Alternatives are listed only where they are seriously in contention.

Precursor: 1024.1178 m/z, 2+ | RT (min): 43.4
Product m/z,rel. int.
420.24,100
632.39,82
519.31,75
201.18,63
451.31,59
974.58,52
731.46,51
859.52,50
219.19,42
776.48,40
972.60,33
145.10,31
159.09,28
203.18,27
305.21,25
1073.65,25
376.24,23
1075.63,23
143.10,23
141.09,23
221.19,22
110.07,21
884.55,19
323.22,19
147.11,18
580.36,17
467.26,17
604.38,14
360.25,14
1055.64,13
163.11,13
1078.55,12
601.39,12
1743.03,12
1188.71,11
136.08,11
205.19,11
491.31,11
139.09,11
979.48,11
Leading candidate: (+304.21)-DVIVQLTPTPVEK(+304.21)
How sure: firm
Not ruled out: none close
Elemental formula: C79[13C]14H159N21[15N]2O27; Theoretical neutral mass: 2046.2186 Da; Explained intensity: 55%; Bonds covered: 10 of 12; Protein: MICOS complex subunit (C7M84_012785, A0A3R7NWY8); Measured neutral mass: 2046.221 Da
Fragment matches: 420.24 -> b1; 451.31 -> y1; 491.31 -> a2; 519.31 -> b2; 580.36 -> y2; 632.39 -> b3; 731.46 -> b4; 776.48 -> y4; 859.52 -> b5; 972.60 -> b6; 974.58 -> y6; 1055.64 -> b7-H2O; 1073.65 -> b7; 1075.63 -> y7; 1188.71 -> y8

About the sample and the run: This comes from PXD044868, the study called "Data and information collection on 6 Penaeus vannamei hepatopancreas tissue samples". Source species: Penaeus vannamei. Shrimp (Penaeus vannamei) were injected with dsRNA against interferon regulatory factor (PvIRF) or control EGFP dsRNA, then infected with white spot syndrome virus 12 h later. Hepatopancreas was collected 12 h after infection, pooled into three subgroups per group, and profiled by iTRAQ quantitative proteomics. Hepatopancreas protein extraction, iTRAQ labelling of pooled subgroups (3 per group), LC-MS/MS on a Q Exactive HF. The sample: material: hepatopancreas; treatment: white spot syndrome virus infection; time: 12 h post infection. For digestion, trypsin was used. MS instrument: Q Exactive HF.